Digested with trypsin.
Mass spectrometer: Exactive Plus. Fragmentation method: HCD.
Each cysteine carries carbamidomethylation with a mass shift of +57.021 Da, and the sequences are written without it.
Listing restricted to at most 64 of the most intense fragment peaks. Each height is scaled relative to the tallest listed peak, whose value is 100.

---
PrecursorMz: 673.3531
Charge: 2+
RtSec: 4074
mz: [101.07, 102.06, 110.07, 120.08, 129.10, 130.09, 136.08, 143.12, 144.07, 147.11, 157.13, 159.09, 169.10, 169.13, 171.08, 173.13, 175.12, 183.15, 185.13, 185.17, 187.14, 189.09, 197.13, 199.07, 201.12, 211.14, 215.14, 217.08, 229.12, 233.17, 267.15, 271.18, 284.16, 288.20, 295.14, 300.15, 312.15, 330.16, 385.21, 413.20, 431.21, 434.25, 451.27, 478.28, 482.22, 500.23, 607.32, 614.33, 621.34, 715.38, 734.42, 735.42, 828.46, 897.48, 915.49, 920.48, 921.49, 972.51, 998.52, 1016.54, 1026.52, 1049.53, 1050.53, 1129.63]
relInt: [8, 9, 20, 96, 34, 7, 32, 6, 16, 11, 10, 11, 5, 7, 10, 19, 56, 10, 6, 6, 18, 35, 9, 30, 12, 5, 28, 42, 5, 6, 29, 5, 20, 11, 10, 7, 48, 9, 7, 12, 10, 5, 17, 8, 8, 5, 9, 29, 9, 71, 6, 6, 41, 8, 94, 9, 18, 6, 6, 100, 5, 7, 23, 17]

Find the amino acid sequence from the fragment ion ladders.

The 2+ precursor at m/z 673.3531 corresponds to a neutral mass of 1344.692 Da.

y ladder as read from the C-terminus, with water plus a proton (19.018) as the base:
y1 175.12: +156.10 = R
y2 288.20: +113.08 = L/I
y3 451.27: +163.07 = Y
y4 614.33: +163.06 = Y
y5 715.38: +101.05 = T
y6 828.46: +113.08 = L/I
y7 915.49: +87.03 = S
y8 1016.54: +101.05 = T
y9 1129.63: +113.09 = L/I
From the final y ion to the full peptide (MH+): 216.07 = a gap that could be D + T, or E + S

b series from the N-terminal end, starting value H+ (1.007):
b2 217.08: +216.07 = a gap that could be D + T, or E + S
b3 330.16: +113.08 = L/I
b4 431.21: +101.05 = T

Reading, N- to C-terminus: {216.07}LTSLTYYLR (unresolved stretches are given as masses). Read L as L or I.

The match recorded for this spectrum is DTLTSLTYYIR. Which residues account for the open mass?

- DT: calculated 216.075, observed 216.07
The peptide's calculated mass is 1344.693 Da.

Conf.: very high
Peak labels:
| m/z | ion |
|---|---|
| 136.08 | imm Y |
| 173.13 | int. SL-CO |
| 175.12 | y1 |
| 187.14 | int. TL-CO |
| 189.09 | a2 |
| 197.13 | int. TL-H2O |
| 199.07 | b2-H2O |
| 201.12 | int. SL |
| 215.14 | int. TL |
| 217.08 | b2 |
| 271.18 | y2-NH3 |
| 288.20 | y2 |
| 312.15 | b3-H2O |
| 330.16 | b3 |
| 413.20 | b4-H2O |
| 431.21 | b4 |
| 451.27 | y3 |
| 500.23 | b5-H2O |
| 614.33 | y4 |
| 715.38 | y5 |
| 828.46 | y6 |
| 897.48 | y7-H2O |
| 915.49 | y7 |
| 998.52 | y8-H2O |
| 1016.54 | y8 |
| 1129.63 | y9 |
Looks chimeric with: FFEGEIFGLER/2 at m/z 672.34, with b2 295.14, y5 621.34, y6 734.42, y8 920.48, y9 1049.53